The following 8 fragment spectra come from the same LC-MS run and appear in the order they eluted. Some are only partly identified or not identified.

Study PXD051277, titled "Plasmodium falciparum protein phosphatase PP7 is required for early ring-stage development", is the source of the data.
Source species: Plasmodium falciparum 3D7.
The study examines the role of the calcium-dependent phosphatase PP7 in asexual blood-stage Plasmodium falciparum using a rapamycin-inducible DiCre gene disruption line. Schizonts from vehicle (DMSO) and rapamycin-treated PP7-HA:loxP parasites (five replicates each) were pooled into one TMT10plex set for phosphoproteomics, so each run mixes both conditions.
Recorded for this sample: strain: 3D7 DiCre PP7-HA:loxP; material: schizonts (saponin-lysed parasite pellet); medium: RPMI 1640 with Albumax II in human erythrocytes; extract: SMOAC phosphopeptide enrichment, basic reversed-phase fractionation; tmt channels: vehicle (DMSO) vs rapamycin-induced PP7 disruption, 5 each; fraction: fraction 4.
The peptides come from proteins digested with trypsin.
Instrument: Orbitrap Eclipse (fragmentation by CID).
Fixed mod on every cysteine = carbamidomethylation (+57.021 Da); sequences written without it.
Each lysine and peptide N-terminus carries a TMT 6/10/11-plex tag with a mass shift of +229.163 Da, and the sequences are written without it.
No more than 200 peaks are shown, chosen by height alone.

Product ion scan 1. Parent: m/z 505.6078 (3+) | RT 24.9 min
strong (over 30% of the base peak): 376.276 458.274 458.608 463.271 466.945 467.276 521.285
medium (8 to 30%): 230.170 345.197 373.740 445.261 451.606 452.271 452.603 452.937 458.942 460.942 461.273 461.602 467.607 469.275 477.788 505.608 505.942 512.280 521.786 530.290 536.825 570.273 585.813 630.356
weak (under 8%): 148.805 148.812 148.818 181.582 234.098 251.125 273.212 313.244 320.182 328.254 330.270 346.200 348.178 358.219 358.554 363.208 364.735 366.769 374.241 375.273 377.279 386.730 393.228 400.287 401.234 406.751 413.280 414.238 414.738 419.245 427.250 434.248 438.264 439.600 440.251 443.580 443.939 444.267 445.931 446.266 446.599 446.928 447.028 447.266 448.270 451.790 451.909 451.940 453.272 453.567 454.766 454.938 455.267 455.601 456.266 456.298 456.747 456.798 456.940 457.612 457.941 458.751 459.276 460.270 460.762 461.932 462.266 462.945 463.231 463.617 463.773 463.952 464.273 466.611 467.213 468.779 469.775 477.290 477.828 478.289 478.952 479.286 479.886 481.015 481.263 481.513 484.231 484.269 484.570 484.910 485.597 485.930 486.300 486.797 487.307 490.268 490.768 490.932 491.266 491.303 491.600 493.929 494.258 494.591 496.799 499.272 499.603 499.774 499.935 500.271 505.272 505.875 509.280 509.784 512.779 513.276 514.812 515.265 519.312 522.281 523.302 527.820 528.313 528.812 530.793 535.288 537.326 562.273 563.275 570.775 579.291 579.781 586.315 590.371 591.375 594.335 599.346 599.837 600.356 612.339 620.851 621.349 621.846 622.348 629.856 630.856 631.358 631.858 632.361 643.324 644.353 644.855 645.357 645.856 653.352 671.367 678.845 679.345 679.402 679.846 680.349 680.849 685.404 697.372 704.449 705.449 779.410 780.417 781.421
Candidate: DTS(+79.97)RRVDK
Confidence: 90%
Also possible: DT(+79.97)SRRVDK (prob. 10%)
Chemical formula: C54[13C]8H110N17[15N]2O22P; Theoretical neutral mass: 1513.8020 Da; Mass error: -0.3 ppm; Protein match: Uncharacterized protein (PF3D7_0212500, O96205); Organism: Plasmodium falciparum
Fragment matches (best match): intact tag 230.170 | b1 345.197 | b1 13C 346.200 | y4-H2O++ 364.735 | y4++ 373.740 | y4++ 13C 374.241 | y1 376.276 | y1 13C 377.279 | b5-H3PO4++ 414.238 | b5-H3PO4++ 13C 414.738 | y5++ 451.790 | b5++ 463.231 | y6-H3PO4++ 486.300 | y2 491.303 | parent-H2O+++ 499.603 | parent-H2O+++ 13C 499.935 | parent-H2O+++ 13C2 500.271 | parent+++ 505.608 | parent+++ 13C 505.942 | b3-H3PO4 515.265 | b7-H3PO4++ 521.285 | b7-H3PO4++ 13C 521.786 | y6++ 535.288 | y7-H3PO4++ 536.825 | y7-H3PO4++ 13C 537.326 | b7++ 570.273 | b7++ 13C 570.775 | y7++ 585.813 | y7++ 13C 586.315 | y3 590.371 | y3 13C 591.375 | b4-H3PO4 671.367

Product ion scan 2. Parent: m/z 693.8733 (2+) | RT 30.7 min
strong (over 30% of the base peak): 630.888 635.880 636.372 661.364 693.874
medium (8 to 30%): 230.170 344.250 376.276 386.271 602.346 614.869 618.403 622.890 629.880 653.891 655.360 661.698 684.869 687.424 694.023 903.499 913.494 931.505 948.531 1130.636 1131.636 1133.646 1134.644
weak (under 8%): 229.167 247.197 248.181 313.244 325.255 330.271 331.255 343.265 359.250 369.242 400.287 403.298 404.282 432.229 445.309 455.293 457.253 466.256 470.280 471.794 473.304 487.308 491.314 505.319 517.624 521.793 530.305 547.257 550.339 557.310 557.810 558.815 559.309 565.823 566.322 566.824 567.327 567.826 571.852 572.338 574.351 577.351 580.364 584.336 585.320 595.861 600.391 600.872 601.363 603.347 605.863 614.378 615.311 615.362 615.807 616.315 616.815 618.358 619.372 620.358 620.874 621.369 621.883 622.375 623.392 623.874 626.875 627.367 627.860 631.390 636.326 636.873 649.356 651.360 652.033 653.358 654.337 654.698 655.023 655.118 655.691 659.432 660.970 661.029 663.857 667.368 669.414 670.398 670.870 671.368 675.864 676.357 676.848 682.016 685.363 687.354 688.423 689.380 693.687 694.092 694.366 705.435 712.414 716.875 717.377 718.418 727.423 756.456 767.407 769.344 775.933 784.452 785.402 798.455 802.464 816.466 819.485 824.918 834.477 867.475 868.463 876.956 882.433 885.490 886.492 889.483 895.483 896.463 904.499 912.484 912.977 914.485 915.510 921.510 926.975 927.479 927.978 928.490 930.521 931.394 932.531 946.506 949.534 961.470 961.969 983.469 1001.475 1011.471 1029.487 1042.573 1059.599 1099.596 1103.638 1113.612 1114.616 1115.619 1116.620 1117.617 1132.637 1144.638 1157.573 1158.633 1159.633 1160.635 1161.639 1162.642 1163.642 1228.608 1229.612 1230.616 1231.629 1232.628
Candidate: RSES(+79.97)LEK
Confidence: 99%
Also possible: none
Chemical formula: C50[13C]8H102N13[15N]2O21P; Theoretical neutral mass: 1385.7321 Da; Mass error: -0.1 ppm; Protein match: MtN3-like protein (PF3D7_0216600, O96245); Organism: Plasmodium falciparum
Fragment matches: intact tag 230.170 | y1-NH3 359.250 | y1 376.276 | b1 386.271 | a2 445.309 | b2-H2O 455.293 | b6-H3PO4++ 457.253 | b2 473.304 | y2-H2O 487.308 | y2 505.319 | a3 574.351 | b3-H2O 584.336 | b3-NH3 585.320 | y3-H2O 600.391 | b3 602.346 | b3 13C 603.347 | y3 618.403 | b4-H3PO4 671.368 | parent-H2O++ 684.869 | y4-H3PO4 687.424 | y4-H3PO4 13C 688.423 | parent++ 693.874 | b4 769.344 | b5-H3PO4 784.452 | y4 785.402 | y5-H3PO4 816.466 | b5 882.433 | y6-H3PO4 903.499 | y6-H3PO4 13C 904.499 | b6-H3PO4 913.494 | y6-H2O 983.469 | y6 1001.475 | b6 1011.471

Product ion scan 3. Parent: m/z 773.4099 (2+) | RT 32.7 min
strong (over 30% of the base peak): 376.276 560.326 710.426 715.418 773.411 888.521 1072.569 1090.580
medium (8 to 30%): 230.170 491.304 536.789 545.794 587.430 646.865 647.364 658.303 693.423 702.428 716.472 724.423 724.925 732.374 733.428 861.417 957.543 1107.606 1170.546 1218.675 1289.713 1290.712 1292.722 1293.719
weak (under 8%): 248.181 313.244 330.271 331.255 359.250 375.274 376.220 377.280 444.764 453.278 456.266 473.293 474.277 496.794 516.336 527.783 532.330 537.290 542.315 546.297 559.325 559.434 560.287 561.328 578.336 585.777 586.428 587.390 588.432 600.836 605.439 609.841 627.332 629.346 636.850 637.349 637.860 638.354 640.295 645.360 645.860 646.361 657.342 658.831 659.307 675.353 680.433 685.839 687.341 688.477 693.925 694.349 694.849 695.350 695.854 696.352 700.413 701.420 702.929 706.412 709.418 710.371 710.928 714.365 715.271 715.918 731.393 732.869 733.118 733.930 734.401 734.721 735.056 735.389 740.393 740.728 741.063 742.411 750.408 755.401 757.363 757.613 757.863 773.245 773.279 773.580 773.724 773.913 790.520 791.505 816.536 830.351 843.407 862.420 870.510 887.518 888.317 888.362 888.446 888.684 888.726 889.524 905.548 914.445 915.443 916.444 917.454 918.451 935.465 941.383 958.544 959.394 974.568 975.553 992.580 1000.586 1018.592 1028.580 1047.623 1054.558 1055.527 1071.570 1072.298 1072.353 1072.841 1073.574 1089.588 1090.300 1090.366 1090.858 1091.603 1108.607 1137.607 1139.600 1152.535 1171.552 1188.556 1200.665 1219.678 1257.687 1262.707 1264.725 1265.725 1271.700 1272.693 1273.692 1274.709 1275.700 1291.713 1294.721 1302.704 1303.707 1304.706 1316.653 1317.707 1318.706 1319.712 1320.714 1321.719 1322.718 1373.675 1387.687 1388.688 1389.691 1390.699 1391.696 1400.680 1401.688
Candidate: KEGDS(+79.97)DK
Confidence: 99%
Also possible: none
Chemical formula: C54[13C]12H112N12[15N]3O24P; Theoretical neutral mass: 1544.8056 Da; Mass error: -0.2 ppm; Protein match: 26S proteasome regulatory subunit RPN10, putative (PF3D7_0807800, Q8IAR6); Organism: Plasmodium falciparum
Fragment matches: intact tag 230.170 | y1-NH3 359.250 | y1 376.276 | y1 13C 377.280 | b4++ 444.764 | y2-H2O 473.293 | y2-NH3 474.277 | y2 491.304 | b6-H3PO4++ 536.789 | b6-H3PO4++ 13C 537.290 | a1 559.434 | y3-H3PO4 560.326 | y3-H3PO4 13C 561.328 | b6++ 585.777 | b1 587.430 | b1 13C 588.432 | y3-H2O 640.295 | y3 658.303 | y3 13C 659.307 | y4-H3PO4 675.353 | a2 688.477 | b2 716.472 | parent-H3PO4++ 724.423 | parent-H3PO4++ 13C 724.925 | y5-H3PO4 732.374 | parent++ 773.411 | parent++ 13C 773.913 | y5 830.351 | y6-H3PO4 861.417 | y6-H3PO4 13C 862.420 | b4-H2O 870.510 | b4 888.521 | b4 13C 889.524 | y6-H2O 941.383 | b5-H3PO4 957.543 | b5-H3PO4 13C 958.544 | y6 959.394 | b5 1055.527 | b6-H3PO4 1072.569 | b6-H3PO4 13C 1073.574 | b6-H2O 1152.535 | b6 1170.546 | b6 13C 1171.552

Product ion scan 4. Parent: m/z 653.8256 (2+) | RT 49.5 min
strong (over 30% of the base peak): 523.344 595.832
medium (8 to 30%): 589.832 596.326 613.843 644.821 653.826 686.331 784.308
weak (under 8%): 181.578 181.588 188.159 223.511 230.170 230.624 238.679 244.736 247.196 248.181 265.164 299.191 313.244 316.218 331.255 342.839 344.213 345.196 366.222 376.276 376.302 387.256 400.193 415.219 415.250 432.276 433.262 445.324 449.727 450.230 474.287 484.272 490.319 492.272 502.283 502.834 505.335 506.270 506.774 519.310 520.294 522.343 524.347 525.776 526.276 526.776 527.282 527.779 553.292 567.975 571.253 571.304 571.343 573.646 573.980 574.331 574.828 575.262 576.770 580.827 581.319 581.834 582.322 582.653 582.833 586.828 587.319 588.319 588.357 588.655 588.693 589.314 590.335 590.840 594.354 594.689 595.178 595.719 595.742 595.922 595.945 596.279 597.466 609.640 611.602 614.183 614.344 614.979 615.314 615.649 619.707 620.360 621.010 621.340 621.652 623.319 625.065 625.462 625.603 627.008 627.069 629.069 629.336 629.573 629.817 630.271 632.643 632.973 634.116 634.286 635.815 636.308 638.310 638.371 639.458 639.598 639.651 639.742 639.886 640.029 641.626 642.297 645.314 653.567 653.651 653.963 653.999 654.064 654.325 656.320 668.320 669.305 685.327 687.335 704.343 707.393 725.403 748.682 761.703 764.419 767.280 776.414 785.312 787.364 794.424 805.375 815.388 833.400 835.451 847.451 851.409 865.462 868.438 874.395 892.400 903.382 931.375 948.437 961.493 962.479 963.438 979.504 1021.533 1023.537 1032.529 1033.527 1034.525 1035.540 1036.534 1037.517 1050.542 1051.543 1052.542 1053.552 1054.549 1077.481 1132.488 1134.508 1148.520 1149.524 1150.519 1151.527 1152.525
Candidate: NASS(+79.97)DFK
Confidence: 65%
Also possible: NAS(+79.97)SDFK (prob. 35%)
Protein match: Serine/arginine-rich splicing factor 4 (PF3D7_1022400, Q8IJI0); Organism: Plasmodium falciparum
Fragment matches (best match): intact tag 230.170 | a1 316.218 | b1 344.213 | y1 376.276 | a2 387.256 | b2 415.250 | a3 474.287 | b3-H2O 484.272 | b3 502.283 | y2-H2O 505.335 | y2 523.344 | y2 13C 524.347 | b4-H3PO4 571.304 | y3-H2O 620.360 | y3-NH3 621.340 | y3 638.371 | parent-H2O++ 644.821 | parent-NH3++ 645.314 | parent++ 653.826 | b5-H3PO4 686.331 | b5-H3PO4 13C 687.335 | y4-H3PO4 707.393 | b5-NH3 767.280 | b5 784.308 | b5 13C 785.312 | y4-H2O 787.364 | y5-H3PO4 794.424 | y4 805.375 | b6-H3PO4 833.400 | y6-H3PO4 865.462 | y5-H2O 874.395 | y5 892.400 | a6 903.382 | b6 931.375 | y6 963.438

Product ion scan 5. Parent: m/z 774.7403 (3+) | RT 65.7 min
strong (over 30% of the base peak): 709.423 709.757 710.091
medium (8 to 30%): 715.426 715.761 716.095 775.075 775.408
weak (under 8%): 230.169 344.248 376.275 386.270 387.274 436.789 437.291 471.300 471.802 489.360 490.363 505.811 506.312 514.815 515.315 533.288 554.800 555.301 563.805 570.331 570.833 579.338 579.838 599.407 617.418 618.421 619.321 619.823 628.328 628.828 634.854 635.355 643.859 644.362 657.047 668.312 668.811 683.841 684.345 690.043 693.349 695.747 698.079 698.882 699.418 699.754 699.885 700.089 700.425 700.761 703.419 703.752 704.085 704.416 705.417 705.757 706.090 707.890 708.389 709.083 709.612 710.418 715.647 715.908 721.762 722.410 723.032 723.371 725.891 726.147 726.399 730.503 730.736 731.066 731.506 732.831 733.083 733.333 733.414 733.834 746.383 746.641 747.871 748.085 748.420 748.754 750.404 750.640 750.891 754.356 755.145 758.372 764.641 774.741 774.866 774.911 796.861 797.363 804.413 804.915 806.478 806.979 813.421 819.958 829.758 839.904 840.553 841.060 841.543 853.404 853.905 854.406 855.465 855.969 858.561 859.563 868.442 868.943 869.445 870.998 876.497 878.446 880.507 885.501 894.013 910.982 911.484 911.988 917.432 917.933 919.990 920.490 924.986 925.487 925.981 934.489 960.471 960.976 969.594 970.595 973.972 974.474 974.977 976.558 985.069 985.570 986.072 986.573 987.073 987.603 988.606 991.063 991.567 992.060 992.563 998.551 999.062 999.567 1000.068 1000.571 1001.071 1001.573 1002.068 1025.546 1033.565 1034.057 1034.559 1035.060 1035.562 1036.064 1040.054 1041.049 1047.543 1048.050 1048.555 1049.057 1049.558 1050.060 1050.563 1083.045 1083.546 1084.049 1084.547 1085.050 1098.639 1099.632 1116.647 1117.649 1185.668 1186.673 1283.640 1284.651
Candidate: REKS(+79.97)S(+79.97)EEQLQIK
Confidence: 90%
Also possible: none
Chemical formula: C85[13C]12H169N22[15N]3O35P2; Theoretical neutral mass: 2321.2002 Da; Mass error: -0.5 ppm; Protein match: Uncharacterized protein (PF3D7_1228400, Q8I5D4); Organism: Plasmodium falciparum
Fragment matches: intact tag 230.169 | y1 376.275 | b1 386.270 | b1 13C 387.274 | b3++ 436.789 | b3++ 13C 437.291 | b4-H3PO4++ 471.300 | b4-H3PO4++ 13C 471.802 | y2 489.360 | y2 13C 490.363 | b2 515.315 | b5-H3PO4++ 554.800 | b5-H3PO4++ 13C 555.301 | y3-H2O 599.407 | y3 617.418 | y3 13C 618.421 | b6-H3PO4++ 619.321 | b6-H3PO4++ 13C 619.823 | b6++ 668.312 | b6++ 13C 668.811 | b7-H3PO4++ 683.841 | b7-H3PO4++ 13C 684.345 | y4 730.503 | y4 13C 731.506 | b7++ 732.831 | b7++ 13C 733.333 | b7++ 13C2 733.834 | b8-H3PO4++ 747.871 | parent+++ 774.741 | b8++ 796.861 | b8++ 13C 797.363 | b9-H3PO4++ 804.413 | b9-H3PO4++ 13C 804.915 | b9++ 853.404 | b9++ 13C 853.905 | b9++ 13C2 854.406 | y10-H3PO4++ 855.465 | y10-H3PO4++ 13C 855.969 | y5 858.561 | y5 13C 859.563 | b10-H3PO4++ 868.442 | b10-H3PO4++ 13C 868.943 | b10-H3PO4++ 13C2 869.445 | b10++ 917.432 | b10++ 13C 917.933 | y11-H3PO4++ 919.990 | y11-H3PO4++ 13C 920.490 | b11-H3PO4++ 924.986 | b11-H3PO4++ 13C 925.487 | b11-H3PO4++ 13C2 925.981 | y6-H2O 969.594 | y6-H2O 13C 970.595 | b11++ 973.972 | b11++ 13C 974.474 | b11++ 13C2 974.977 | y6 987.603 | y6 13C 988.606 | y7-H2O 1098.639 | y7 1116.647 | y7 13C 1117.649 | y8-H3PO4 1185.668 | y8-H3PO4 13C 1186.673 | y8 1283.640 | y8 13C 1284.651

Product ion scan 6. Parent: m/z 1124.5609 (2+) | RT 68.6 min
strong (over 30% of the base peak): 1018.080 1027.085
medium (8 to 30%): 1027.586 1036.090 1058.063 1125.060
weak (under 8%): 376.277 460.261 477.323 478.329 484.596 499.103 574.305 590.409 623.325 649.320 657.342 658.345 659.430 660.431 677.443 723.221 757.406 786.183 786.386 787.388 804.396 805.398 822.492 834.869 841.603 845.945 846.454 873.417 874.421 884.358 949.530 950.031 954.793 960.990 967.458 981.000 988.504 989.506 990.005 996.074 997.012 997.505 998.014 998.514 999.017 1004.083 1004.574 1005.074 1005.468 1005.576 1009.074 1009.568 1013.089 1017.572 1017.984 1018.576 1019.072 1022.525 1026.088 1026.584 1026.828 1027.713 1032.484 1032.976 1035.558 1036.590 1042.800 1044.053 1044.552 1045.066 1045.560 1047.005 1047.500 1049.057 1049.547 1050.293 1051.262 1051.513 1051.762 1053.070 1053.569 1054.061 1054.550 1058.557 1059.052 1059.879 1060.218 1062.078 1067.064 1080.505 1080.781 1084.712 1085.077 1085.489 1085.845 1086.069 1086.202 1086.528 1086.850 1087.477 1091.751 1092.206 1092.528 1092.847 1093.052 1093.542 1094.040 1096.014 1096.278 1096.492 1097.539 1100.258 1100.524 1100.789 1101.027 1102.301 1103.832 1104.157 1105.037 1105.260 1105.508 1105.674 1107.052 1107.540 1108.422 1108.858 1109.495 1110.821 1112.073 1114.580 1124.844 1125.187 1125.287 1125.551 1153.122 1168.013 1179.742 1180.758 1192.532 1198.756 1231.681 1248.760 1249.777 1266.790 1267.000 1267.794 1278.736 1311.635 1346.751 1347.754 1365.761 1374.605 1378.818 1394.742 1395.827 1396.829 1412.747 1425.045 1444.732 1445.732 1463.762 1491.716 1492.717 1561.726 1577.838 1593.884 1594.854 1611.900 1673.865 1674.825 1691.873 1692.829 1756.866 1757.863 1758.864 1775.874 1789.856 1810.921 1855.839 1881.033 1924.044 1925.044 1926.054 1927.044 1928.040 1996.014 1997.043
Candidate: TENTES(+79.97)KYS(+79.97)LTK
Confidence: 25%
Also possible: TENTES(+79.97)KYSLT(+79.97)K (prob. 10%); TENTESKYS(+79.97)LT(+79.97)K (prob. 10%)
Fragment matches (best match): y1 376.277 | b2 460.261 | y2 477.323 | y2 13C 478.329 | b3 574.305 | y3 590.409 | b4-H2O 657.342 | b4-H2O 13C 658.345 | y4-H3PO4 659.430 | y4-H3PO4 13C 660.431 | y4 757.406 | b5-H2O 786.386 | b5-H2O 13C 787.388 | b5 804.396 | b5 13C 805.398 | y5-H3PO4 822.492 | y10-H3PO4++ 845.945 | y10-H3PO4++ 13C 846.454 | b6-H3PO4 873.417 | b6-H3PO4 13C 874.421 | y6-H3PO4 1179.742 | b7-NH3 1311.635 | y7-H3PO4 1346.751 | y7 1444.732 | b8 1491.716 | y9 1674.825 | b11-NH3 1855.839

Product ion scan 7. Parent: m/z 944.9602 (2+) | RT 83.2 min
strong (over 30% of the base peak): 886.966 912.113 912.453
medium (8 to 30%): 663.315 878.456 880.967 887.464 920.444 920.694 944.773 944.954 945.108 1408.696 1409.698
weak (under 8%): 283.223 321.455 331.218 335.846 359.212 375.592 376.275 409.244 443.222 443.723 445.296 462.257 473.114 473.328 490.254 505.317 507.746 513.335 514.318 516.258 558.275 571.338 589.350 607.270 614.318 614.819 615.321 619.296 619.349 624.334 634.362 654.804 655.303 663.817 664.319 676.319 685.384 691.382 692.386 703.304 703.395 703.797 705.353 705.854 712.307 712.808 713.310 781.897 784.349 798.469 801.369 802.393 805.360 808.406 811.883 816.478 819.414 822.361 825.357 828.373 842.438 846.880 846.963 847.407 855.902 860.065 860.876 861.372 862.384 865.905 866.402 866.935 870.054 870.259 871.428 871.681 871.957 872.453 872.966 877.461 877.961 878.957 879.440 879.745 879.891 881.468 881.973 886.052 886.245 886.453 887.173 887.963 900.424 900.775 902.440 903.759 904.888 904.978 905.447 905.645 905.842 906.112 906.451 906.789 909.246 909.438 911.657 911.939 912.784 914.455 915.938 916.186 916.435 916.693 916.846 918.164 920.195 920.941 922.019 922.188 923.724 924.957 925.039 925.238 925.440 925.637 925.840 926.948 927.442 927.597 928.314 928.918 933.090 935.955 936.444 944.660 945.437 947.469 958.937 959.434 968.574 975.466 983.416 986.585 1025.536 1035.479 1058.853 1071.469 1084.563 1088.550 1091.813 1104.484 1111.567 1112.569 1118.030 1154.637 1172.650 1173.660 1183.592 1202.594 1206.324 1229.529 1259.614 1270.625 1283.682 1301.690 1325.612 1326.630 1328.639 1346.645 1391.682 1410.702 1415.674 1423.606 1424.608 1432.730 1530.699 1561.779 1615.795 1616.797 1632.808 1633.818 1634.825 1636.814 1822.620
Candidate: EMEGEGILNGSS(+79.97)K
Confidence: 90%
Also possible: EMEGEGILNGS(+79.97)SK (prob. 5%)
Chemical formula: C70[13C]8H132N17[15N]2O30PS; Theoretical neutral mass: 1887.9055 Da; Mass error: +0.2 ppm; Protein match: Diacylglycerol kinase (PF3D7_1471400, Q8IKC5); Organism: Plasmodium falciparum
Fragment matches (best match): a1 331.218 | b1 359.212 | y1 376.275 | y2-H3PO4 445.296 | a2 462.257 | b2 490.254 | y4-H3PO4 589.350 | b3 619.296 | b4 676.319 | y5-H3PO4 703.395 | y5-NH3 784.349 | y5 801.369 | b5 805.360 | y6-H3PO4 816.478 | b6 862.384 | y6 914.455 | parent-H2O++ 935.955 | parent-NH3++ 936.444 | parent++ 944.954 | a7 947.469 | b7 975.466 | y8-H3PO4 986.585 | y8 1084.563 | b8 1088.550 | y10-H3PO4 1172.650 | y10-H3PO4 13C 1173.660 | b9 1202.594 | b10 1259.614 | y10 1270.625 | y11-H3PO4 1301.690 | b11-H2O 1328.639 | b11 1346.645 | b12-H3PO4 1415.674 | y12-H3PO4 1432.730 | y12 1530.699

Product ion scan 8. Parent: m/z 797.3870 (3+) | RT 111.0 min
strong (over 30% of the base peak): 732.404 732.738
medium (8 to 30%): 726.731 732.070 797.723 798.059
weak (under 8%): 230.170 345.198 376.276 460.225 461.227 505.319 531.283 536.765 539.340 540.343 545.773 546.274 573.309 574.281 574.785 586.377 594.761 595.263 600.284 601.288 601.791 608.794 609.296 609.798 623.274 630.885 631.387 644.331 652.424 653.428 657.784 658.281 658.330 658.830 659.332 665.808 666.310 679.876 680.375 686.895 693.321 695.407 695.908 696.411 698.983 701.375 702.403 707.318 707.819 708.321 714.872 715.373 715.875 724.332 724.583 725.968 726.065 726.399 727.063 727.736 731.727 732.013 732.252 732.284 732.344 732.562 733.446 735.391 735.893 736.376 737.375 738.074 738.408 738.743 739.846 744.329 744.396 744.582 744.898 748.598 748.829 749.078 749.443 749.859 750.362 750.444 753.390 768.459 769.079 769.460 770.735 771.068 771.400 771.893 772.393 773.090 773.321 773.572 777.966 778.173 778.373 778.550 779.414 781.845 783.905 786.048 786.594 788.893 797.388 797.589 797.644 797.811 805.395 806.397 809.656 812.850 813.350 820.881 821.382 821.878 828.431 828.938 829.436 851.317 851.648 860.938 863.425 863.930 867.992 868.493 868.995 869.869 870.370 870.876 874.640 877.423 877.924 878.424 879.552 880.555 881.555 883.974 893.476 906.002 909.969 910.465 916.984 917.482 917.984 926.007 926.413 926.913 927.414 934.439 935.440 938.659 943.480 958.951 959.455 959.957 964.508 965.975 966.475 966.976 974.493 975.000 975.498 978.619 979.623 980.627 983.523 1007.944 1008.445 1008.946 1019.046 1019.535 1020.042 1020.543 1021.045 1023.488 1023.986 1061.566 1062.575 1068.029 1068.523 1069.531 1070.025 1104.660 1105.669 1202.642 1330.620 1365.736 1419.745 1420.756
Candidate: DDLYS(+79.97)ERGS(+79.97)VLNIYK
Confidence: 85%
Also possible: none
Chemical formula: C94[13C]8H164N22[15N]2O37P2; Theoretical neutral mass: 2389.1374 Da; Mass error: +0.8 ppm; Protein match: Uncharacterized protein (PF3D7_1366300, A0A5K1K933); Organism: Plasmodium falciparum
Fragment matches: intact tag 230.170 | b1 345.198 | y1 376.276 | b2 460.225 | b2 13C 461.227 | y2 539.340 | y2 13C 540.343 | b7-H3PO4++ 545.773 | b7-H3PO4++ 13C 546.274 | b3 573.309 | b8-H3PO4++ 574.281 | b8-H3PO4++ 13C 574.785 | b7++ 594.761 | b7++ 13C 595.263 | b8++ 623.274 | y9-H3PO4++ 630.885 | y9-H3PO4++ 13C 631.387 | y3 652.424 | y3 13C 653.428 | b9-H3PO4++ 657.784 | b9-H3PO4++ 13C 658.281 | y9++ 679.876 | y10-H3PO4++ 695.407 | y10-H3PO4++ 13C 695.908 | y10-H3PO4++ 13C2 696.411 | b10-H3PO4++ 707.318 | b10-H3PO4++ 13C 707.819 | b10-H3PO4++ 13C2 708.321 | y10-H2O++ 735.391 | y10-H2O++ 13C 735.893 | b4 736.376 | b4 13C 737.375 | y10++ 744.396 | y10++ 13C 744.898 | y4-NH3 749.443 | y4-NH3 13C 750.444 | parent+++ 797.388 | b5-H3PO4 805.395 | b5-H3PO4 13C 806.397 | b11++ 812.850 | b11++ 13C 813.350 | b12-H3PO4++ 820.881 | b12-H3PO4++ 13C 821.382 | b12-H3PO4++ 13C2 821.878 | b12++ 869.869 | b12++ 13C 870.370 | b12++ 13C2 870.876 | b13-H3PO4++ 877.423 | b13-H3PO4++ 13C 877.924 | b13-H3PO4++ 13C2 878.424 | y5 879.552 | y5 13C 880.555 | y5 13C2 881.555 | y13-H3PO4++ 916.984 | b13++ 926.413 | b13++ 13C 926.913 | b13++ 13C2 927.414 | b6-H3PO4 934.439 | b6-H3PO4 13C 935.440 | b14-H3PO4++ 958.951 | y13++ 965.975 | y13++ 13C 966.475 | y13++ 13C2 966.976 | y14-H3PO4++ 974.493 | y14-H3PO4++ 13C 975.000 | y14-H3PO4++ 13C2 975.498 | y6 978.619 | y6 13C 979.623 | y6 13C2 980.627 | b14++ 1007.944 | b14++ 13C 1008.445 | b14++ 13C2 1008.946 | y14++ 1023.488 | y14++ 13C 1023.986 | y8-H3PO4 1104.660 | y8-H3PO4 13C 1105.669 | y8 1202.642